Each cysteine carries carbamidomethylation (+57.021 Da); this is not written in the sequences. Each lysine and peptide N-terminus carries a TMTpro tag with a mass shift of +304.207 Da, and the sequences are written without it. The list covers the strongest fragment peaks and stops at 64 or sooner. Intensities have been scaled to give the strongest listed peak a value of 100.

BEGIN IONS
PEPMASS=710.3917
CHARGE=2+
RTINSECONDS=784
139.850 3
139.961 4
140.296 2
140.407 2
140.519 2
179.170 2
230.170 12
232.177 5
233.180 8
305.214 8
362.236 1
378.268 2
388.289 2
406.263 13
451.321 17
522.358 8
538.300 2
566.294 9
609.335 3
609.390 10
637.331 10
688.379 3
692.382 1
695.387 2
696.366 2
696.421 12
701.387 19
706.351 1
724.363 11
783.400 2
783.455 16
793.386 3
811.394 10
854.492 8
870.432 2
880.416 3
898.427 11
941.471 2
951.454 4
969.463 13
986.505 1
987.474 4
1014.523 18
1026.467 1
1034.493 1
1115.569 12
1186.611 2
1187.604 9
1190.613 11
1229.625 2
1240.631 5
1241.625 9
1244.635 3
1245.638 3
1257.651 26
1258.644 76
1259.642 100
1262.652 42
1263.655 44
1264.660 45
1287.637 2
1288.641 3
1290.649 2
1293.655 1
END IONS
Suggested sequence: TCASSSAK, probability 99%
PTMs: only the fixed ones | Monoisotopic mass: 1418.7685 Da | Share of listed intensity explained: 33% | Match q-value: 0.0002 | Source protein: Arf-GAP with SH3 domain, ANK repeat and PH domain-containing protein 1 (Asap1, Q9QWY8) | Location: 571-578 | Residues whose order the peaks leave open: none
Peaks accounted for: 701.387 prec-H2O²⁺, 1014.523 y7, 451.321 y1, 783.455 y5, 406.263 b1, 969.463 b7, 696.421 y4, 724.363 b4, 898.427 b6, 637.331 b3, 609.390 y3, 811.394 b5, 566.294 b2, 854.492 y6, 522.358 y2, 305.214 whole tag, 951.454 b7-H2O, 880.416 b6-H2O, 609.335 a3, 793.386 b5-H2O, 378.268 a1, 696.366 a4, 783.400 a5, 941.471 a7, 538.300 a2, 870.432 a6, 706.351 b4-H2O

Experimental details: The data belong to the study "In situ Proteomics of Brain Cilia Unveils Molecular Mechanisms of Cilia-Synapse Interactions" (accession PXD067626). Origin (species): Mus musculus. Experimental condition: extract: streptavidin-enriched biotinylated proteins; fraction: fraction 6. Peptides were generated by digestion with trypsin. The peptide ions were fragmented by HCD.